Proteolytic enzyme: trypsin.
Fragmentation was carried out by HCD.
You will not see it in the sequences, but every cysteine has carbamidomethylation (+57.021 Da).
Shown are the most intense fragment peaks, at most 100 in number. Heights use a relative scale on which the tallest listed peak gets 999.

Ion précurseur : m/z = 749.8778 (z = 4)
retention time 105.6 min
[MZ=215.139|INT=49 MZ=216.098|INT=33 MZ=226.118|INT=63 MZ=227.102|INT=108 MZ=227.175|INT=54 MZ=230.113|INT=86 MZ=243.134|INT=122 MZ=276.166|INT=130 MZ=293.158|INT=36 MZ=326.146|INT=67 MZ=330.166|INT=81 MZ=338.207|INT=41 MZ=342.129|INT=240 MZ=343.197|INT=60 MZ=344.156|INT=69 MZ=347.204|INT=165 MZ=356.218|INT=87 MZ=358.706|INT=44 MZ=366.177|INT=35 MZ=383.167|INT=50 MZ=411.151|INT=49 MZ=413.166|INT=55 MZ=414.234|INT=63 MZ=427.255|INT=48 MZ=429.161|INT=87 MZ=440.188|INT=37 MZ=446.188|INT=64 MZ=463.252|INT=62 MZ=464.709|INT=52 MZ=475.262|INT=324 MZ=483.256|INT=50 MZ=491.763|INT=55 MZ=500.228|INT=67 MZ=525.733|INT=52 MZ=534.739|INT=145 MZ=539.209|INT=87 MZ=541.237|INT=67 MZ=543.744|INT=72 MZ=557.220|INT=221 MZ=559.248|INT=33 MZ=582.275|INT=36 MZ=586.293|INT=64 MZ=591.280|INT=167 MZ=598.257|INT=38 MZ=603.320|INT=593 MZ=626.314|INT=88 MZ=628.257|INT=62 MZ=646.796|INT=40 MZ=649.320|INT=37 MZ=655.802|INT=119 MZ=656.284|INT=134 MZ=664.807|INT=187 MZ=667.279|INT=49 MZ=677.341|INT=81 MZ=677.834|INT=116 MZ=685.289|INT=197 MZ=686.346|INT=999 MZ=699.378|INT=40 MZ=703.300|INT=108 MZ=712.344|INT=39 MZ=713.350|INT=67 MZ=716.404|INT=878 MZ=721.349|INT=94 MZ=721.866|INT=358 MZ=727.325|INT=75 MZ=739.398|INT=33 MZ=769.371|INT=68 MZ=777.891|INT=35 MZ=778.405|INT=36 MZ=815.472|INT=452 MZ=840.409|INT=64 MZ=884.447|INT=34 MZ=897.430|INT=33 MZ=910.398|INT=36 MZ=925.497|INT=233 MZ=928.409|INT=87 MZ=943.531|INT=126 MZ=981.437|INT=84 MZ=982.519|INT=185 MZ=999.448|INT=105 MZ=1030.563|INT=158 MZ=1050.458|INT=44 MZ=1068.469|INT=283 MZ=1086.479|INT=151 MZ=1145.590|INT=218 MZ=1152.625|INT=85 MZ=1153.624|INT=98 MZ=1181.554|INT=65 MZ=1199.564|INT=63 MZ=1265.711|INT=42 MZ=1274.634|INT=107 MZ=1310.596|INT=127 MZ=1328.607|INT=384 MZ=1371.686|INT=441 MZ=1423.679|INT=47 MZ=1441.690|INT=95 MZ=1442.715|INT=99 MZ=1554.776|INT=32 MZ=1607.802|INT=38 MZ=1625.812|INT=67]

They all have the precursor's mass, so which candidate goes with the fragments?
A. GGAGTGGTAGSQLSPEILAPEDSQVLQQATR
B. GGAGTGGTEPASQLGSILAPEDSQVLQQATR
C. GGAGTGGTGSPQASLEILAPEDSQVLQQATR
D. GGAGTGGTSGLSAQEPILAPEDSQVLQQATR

Candidate C. b and y ions matched: 23 for A, 22 for B, 27 for C and 23 for D.

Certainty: 0.99
Identified fragments:
686.346 → y12²⁺
716.404 → y6
603.320 → y5
815.472 → y7
1371.686 → y12
1328.607 → b16
721.866 → y13²⁺
475.262 → y4
1068.469 → b14-H2O
342.129 → internal PED
557.220 → internal PEDSQ
1145.590 → y10
685.289 → b10-H2O
347.204 → y3
1030.563 → y9
1086.479 → b14
656.284 → internal PEDSQV
276.166 → y2
1310.596 → b16-H2O
943.531 → y8
243.134 → internal LE
677.834 → y12-NH3²⁺
227.102 → internal PE
703.300 → b10
1274.634 → y11
999.448 → b13
1442.715 → y13
1441.690 → b17
626.314 → internal PQASLE
928.409 → b12
356.218 → internal LEI
429.161 → internal PEDS
230.113 → internal AGT
981.437 → b13-H2O
330.166 → internal SLE
677.341 → y12-H2O²⁺
344.156 → b5
1625.812 → b19
541.237 → b8-H2O
326.146 → b5-H2O
713.350 → y13-NH3²⁺
1181.554 → b15-H2O
586.293 → y5-NH3
226.118 → internal PQ
1199.564 → b15
413.166 → internal APED
227.175 → internal IL
383.167 → b6-H2O
215.139 → internal LE-CO
427.255 → internal EILA
1423.679 → b17-H2O
358.706 → y6²⁺
338.207 → internal LEI-H2O
699.378 → y6-NH3
1607.802 → b19-H2O
598.257 → b9-H2O
440.188 → b7-H2O
293.158 → y5-H2O²⁺
778.405 → y14²⁺
910.398 → b12-H2O
216.098 → internal SQ
559.248 → b8
1554.776 → b18